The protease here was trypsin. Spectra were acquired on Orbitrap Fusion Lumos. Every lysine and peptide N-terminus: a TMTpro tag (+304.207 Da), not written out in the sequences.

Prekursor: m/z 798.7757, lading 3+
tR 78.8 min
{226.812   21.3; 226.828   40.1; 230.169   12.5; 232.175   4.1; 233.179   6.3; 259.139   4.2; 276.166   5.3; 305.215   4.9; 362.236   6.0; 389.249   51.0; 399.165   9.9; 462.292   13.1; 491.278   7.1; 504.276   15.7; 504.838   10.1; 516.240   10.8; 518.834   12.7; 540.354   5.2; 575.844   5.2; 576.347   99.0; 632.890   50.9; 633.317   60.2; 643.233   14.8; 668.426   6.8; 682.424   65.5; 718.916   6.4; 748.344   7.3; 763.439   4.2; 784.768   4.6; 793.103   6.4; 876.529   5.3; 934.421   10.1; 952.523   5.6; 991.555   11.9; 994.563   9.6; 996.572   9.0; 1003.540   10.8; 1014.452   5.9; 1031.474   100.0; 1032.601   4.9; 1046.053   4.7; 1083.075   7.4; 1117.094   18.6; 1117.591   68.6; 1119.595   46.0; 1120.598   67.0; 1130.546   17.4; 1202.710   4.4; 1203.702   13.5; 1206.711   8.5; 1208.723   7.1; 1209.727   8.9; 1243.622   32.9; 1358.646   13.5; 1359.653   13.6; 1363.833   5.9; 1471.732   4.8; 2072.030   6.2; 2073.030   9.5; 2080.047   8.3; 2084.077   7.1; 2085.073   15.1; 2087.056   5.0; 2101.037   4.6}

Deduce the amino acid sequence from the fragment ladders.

Precursor at m/z 798.7757 and 3+, hence neutral mass 2393.305 Da.

In the y series, reading runs from the C-terminus and begins at water plus a proton (19.018):
y2 276.166: +257.148 = a gap that fits R + T (order open)
y3 389.249: +113.083 = L/I
y4 504.276: +115.027 = D
y5 633.317: +129.041 = E
y6 748.344: +115.027 = D
y7 934.421: +186.077 = W
y8 1031.474: +97.053 = P
y9 1130.546: +99.072 = V
y10 1243.622: +113.076 = L/I
y11 1358.646: +115.024 = D
y12 1471.732: +113.086 = L/I
MH+ minus the last y ion: 922.58 = a gap that fits K(+304.21) + W, after taking off the terminal +304.21 (order open)

b ladder from the N-terminus, baseline proton = 1.007:
b1 362.236: +361.229 = G with the terminal +304.21
b2 491.278: +129.042 = E
b ion 1363.833: +872.555 = a stretch of undetermined residues

Between the cleavages of b 491.278 and y 1471.732, by the precursor mass: 432.31 = K(+304.21)

The steps fix GEKLDLVPWDEDL[257.148 Da], where a mass stands for residues that they leave open. Mass does not tell L from I, so L stands for either.

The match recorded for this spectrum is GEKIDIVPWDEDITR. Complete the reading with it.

257.148 Da is TR, whose residues add up to 257.149.
Calculated mass 2393.309 Da; observed 2393.305 Da.

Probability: 99%
Assigned peaks: 1031.474 -> y8; 576.347 -> b5++; 682.424 -> b7++; 633.317 -> y5; 389.249 -> y3; 632.890 -> b6++; 1243.622 -> y10; 1130.546 -> y9; 504.276 -> y4; 643.233 -> int PWDED; 1359.653 -> y11 iso1; 1358.646 -> y11; 462.292 -> b3++; 518.834 -> b4++; 516.240 -> y8++; 1003.540 -> b12++; 934.421 -> y7; 399.165 -> int PWD; 748.344 -> y6; 491.278 -> b2; 793.103 -> p-NH3+++; 362.236 -> b1; 1363.833 -> b7; 1014.452 -> y8-NH3; 952.523 -> y13++; 276.166 -> y2; 305.215 -> intact tag; 1471.732 -> y12; 259.139 -> y2-NH3